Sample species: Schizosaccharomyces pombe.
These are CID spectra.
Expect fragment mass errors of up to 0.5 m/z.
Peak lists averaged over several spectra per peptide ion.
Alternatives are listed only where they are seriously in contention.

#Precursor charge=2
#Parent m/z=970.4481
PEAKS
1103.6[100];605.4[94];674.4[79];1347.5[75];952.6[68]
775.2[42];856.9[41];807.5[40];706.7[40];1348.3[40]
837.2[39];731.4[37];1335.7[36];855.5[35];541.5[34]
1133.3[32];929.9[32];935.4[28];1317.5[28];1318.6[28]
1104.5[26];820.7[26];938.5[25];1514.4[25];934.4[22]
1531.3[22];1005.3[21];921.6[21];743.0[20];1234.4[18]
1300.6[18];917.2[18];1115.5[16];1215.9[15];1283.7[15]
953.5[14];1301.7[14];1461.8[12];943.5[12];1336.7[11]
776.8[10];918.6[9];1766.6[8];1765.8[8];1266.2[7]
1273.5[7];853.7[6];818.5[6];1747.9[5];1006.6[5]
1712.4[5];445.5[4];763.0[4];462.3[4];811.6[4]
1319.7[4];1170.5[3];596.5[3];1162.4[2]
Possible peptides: {"DLYSNPM(ox)PAQTTPVSM(ox)R": "secure"}
Modifications: oxidation on M7 and oxidation on M16
Molecular formula: C81H130N22O29S2
Matched intensity: 58%
Cleavages seen: 10 of 16
Order not shown by the fragments: D1-Y3, P6-M7, P13-M16
Labelled peaks:
* 462.3 = b4-NH3
* 605.4 = y5
* 674.4 = y12²⁺
* 731.4 = y13²⁺
* 775.2 = y14²⁺
* 807.5 = y7
* 837.2 = b7
* 918.6 = y8-NH3
* 934.4 = b8
* 935.4 = y8
* 1005.3 = b9
* 1006.6 = y9
* 1103.6 = y10
* 1104.5 = y10 iso1
* 1115.5 = b10-H2O
* 1133.3 = b10
* 1234.4 = b11
* 1317.5 = b12-H2O
* 1335.7 = b12
* 1336.7 = b12 iso1
* 1347.5 = y12
* 1348.3 = y12 iso1
* 1461.8 = y13
* 1747.9 = b16-H2O
* 1765.8 = b16